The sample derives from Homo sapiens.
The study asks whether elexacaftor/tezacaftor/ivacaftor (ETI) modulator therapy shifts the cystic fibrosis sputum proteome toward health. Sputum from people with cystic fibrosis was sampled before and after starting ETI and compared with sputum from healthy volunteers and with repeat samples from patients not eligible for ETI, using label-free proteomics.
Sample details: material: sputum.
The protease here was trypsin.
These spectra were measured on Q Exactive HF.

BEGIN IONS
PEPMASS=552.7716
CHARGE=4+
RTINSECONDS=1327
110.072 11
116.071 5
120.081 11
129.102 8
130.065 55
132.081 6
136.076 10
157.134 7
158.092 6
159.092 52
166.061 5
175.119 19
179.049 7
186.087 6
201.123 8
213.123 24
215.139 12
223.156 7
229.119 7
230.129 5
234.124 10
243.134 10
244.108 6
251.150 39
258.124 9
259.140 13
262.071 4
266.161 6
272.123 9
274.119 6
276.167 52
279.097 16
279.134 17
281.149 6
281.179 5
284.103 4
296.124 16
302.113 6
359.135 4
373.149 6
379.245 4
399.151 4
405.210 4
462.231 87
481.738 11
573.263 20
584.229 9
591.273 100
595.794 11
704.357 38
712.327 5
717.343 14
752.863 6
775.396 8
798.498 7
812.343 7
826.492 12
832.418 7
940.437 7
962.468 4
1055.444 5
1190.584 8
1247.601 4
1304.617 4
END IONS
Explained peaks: imm. H (110.072), y1-17 (158.092), imm. W (159.092), y1 (175.119), int(DI-28) (201.123), int(LE-28) (215.139), a2 (223.156), int(DI) (229.119), int(LE) (243.134), int(WG) (244.108), b2 (251.150), y2-17 (259.140), int(HK) (266.161), int(DW-28) (274.119), y2 (276.167), int(DW) (302.113), int(DWG) (359.135), b3 (379.245), y3 (405.210), y4 (462.231), b8(2+) (481.738), y5-18 (573.263), int(PENQD) (584.229), y5 (591.273), b10(2+) (595.794), y6 (704.357), b12(2+) (717.343), b13(2+) (752.863), y7 (775.396), y8 (832.418), b8 (962.468), b10 (1190.584)
ID: LHKPENQDIDWGALEGETR
P(correct): 99%
Monoisotopic mass: 2207.0607 Da
Error: -1.5 ppm
Matched intensity: 66%
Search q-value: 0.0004
Neutral mass: 2207.057 Da
Residues the ladder does not order: L1-H2, P4-D8, I9-D10